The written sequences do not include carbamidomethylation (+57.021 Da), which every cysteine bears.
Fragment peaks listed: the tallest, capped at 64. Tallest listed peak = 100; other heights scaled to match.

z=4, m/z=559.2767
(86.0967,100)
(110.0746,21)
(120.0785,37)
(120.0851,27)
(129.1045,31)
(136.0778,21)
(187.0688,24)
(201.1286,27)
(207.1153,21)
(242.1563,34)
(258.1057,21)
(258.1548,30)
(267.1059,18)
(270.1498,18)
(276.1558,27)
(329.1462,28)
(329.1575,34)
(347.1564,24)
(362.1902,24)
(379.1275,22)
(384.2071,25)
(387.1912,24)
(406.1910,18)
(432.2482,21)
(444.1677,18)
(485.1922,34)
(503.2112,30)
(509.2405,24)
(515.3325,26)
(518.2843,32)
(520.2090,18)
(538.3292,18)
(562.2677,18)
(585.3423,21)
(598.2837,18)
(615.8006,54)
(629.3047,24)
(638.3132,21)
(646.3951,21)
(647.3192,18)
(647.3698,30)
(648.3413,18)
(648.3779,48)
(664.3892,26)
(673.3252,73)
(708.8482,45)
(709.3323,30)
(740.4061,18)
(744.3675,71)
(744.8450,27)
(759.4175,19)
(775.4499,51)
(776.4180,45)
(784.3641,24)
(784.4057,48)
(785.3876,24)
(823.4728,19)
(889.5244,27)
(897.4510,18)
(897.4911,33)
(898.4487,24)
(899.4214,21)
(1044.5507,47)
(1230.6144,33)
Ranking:
1) SSTAISSIAADGEFLHELEEK, firm
Mods: none; Elemental formula: C96H152N24O37; Calculated mass: 2233.0750 Da; Precursor error: +1.2 ppm; Explained intensity: 40%; Cleavages seen: 10 of 20; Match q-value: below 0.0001; Species: Homo sapiens; Measured neutral mass: 2233.078 Da; Stretches of unproven order: S1-A4, I5-I8, G12-E13, L15-H16, L18-E19, E20-K21
Explained peaks:
y2+ +EK 276.1558
y4+ +LE 518.2843
y5+ +E 647.3192
y7+ +LH 897.4510
y8+ +F 1044.5507
y10+ +GE 1230.6144
y10++ 615.8006
y11++ +D 673.3252
y12++ +A 708.8482
y13++ +A 744.3675
b4+ 347.1564
y1-H2O+ 129.1045
y3-H2O+ 387.1912
y5-H2O+ 629.3047
b3-H2O+ 258.1057
b4-H2O+ 329.1462
b16-H2O++ 785.3876
int(HELE) 509.2405
imm L/I 86.0967
imm F 120.0785

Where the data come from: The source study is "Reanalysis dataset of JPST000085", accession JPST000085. Organism(s): Homo sapiens. The sample: strain: 585A1 induced pluripotent stem cell line; material: cells. Digestion was done with trypsin. The instrument was TripleTOF 5600.